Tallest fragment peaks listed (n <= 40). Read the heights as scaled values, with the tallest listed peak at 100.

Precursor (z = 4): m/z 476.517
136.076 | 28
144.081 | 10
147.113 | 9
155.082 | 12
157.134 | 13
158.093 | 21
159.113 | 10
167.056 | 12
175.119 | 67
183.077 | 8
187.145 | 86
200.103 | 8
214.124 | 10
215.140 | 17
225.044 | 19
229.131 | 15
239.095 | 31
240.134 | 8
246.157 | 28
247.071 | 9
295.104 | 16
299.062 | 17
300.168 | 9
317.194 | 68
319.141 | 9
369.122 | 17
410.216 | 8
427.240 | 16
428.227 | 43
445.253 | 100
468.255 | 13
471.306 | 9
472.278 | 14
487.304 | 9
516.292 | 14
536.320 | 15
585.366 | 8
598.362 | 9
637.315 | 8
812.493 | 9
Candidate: TLKELNLKFGNEAQAAR
Confidence in the match: 99%
Molecular formula: C83H139N25O26 | Bond coverage: 9 of 16 | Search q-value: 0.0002 | Neutral mass: 1902.039 Da | Order not fixed by the main ion series: T1-L2, K3-E4, N6-L7, K8-E12
Assigned peaks:
136.076 | 28 none
144.081 | 10 none
147.113 | 9 none
155.082 | 12 none
157.134 | 13 none
158.093 | 21 y1-NH3
159.113 | 10 none
167.056 | 12 none
175.119 | 67 y1
183.077 | 8 none
187.145 | 86 a2
200.103 | 8 internal AQ
214.124 | 10 none
215.140 | 17 b2
225.044 | 19 none
229.131 | 15 y2-NH3
239.095 | 31 none
240.134 | 8 none
246.157 | 28 y2
247.071 | 9 none
295.104 | 16 none
299.062 | 17 none
300.168 | 9 y3-NH3
317.194 | 68 y3
319.141 | 9 internal FGN
369.122 | 17 none
410.216 | 8 none
427.240 | 16 y4-H2O
428.227 | 43 y4-NH3
445.253 | 100 y4
468.255 | 13 none
471.306 | 9 none
472.278 | 14 b4
487.304 | 9 none
516.292 | 14 y5
536.320 | 15 none
585.366 | 8 b5
598.362 | 9 none
637.315 | 8 none
812.493 | 9 b7

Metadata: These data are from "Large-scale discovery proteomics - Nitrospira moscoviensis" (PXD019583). Organism of origin: Nitrospira moscoviensis. The sample: strain: M-1; genome: NZ_CP011801.1; material: cells; medium: NOB mineral salts medium with nitrite; setting: membrane bioreactor, steady state; extract: membrane protein fraction (DDM solubilised). Peptides were produced with trypsin as the protease. The mass spectrometer used for acquisition was Q Exactive.